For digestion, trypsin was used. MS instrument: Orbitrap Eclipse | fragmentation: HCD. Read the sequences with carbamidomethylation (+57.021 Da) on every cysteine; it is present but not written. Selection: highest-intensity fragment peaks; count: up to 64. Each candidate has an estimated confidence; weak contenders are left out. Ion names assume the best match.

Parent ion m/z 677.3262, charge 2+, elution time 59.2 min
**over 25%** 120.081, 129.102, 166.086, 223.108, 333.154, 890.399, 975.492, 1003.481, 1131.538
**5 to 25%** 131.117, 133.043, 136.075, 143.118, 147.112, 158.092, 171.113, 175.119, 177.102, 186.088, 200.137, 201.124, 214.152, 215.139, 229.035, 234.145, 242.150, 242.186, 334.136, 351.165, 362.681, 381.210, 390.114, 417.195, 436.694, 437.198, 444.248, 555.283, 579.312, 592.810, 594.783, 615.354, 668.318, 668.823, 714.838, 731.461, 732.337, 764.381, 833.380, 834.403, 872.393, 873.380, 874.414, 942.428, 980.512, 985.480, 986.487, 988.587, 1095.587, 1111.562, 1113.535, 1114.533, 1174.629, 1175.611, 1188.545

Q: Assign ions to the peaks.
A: 166.09 = y1 +F; 223.11 = y2 +G; 351.17 = y3 +Q; 242.19 = b2 +KL; 444.25 = b4 +SD; 732.34 = b6 +QC; 833.38 = b7 +T; 417.20 = b7^2+; 890.40 = b8 +G; 1003.48 = b9 +L; 1131.54 = b10 +Q; 1188.55 = b11 +G; 594.78 = b11^2+; 333.15 = y3-18; 334.14 = y3-17; 555.28 = b5-17; 872.39 = b8-18; 873.38 = b8-17; 436.69 = b8-18^2+; 437.20 = b8-17^2+; 985.48 = b9-18; 1113.54 = b10-18; 1114.53 = b10-17; 975.49 = a9; 668.32 = prec-18^2+; 668.82 = prec-17^2+; 143.12 = internal GL-28; 158.09 = internal QG-28; 171.11 = internal GL; 186.09 = internal QG; 201.12 = internal LS; 242.15 = internal LQ; 120.08 = Imm-F; 133.04 = Imm-C(cam)

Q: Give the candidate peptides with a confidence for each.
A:
1) KLSDQCTGLQGF	secure, 99%

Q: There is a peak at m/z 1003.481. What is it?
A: m/z 1003.481 is due to b9, that is, the first 9 residues (KLSDQCTGL), charge 1+.

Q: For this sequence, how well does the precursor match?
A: The error is -1.2 ppm, given a calculated m/z of 677.3270.

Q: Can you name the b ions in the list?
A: b2, b4, b6, b7, b8, b9, b10 and b11.

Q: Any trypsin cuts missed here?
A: 1: after K1.